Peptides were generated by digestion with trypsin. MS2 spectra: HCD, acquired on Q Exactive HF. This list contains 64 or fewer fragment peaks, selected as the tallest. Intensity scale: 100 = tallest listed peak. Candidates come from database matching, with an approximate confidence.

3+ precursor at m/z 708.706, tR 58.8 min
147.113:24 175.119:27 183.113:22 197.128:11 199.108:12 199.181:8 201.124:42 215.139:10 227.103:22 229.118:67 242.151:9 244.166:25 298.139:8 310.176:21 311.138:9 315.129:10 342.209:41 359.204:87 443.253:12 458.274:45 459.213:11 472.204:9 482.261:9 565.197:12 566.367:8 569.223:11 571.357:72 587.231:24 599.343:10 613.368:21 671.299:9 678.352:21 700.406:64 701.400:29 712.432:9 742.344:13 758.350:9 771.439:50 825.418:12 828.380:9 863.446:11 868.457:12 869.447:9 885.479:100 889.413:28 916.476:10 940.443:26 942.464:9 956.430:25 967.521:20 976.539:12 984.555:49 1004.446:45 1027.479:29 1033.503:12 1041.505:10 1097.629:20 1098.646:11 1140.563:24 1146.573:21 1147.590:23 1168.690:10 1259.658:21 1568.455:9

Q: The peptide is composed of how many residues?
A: The peptide is 20 residues long.

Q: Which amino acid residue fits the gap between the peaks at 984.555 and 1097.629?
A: For a gap of 113.074, the match is leucine or isoleucine (L/I), with residue mass 113.084.

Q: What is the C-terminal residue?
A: The residue is arginine (R).

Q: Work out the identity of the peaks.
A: 175.119 y1 +R; 359.204 y3 +PS; 458.274 y4 +V; 571.357 y5 +L; 700.406 y6 +E; 771.439 y7 +A; 885.479 y8 +N; 984.555 y9 +V; 1097.629 y10 +L; 1168.690 y11 +A; 229.118 b2 +LD; 472.204 b5 +GDA; 587.231 b6 +D; 828.380 b8 +LQ; 956.430 b9 +Q; 1027.479 b10 +A; 1140.563 b11 +L; 868.457 y8-17; 967.521 y9-17; 569.223 b6-18; 201.124 a2; 197.128 int(VP); 242.151 int(LQ); 315.129 int(NAE)

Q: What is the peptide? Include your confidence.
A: LDGDADLQQALVNAELVPSR
Confidence in the match: 99%

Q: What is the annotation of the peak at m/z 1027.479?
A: It is b10 at m/z 1027.479: the first 10 residues (LDGDADLQQA), charge 1+.

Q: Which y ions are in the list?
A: y1, y3, y4, y5, y6, y7, y8, y9, y10 and y11.

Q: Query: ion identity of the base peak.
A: m/z 885.479 is assigned as y8, that is, the last 8 residues (NAELVPSR), charge 1+.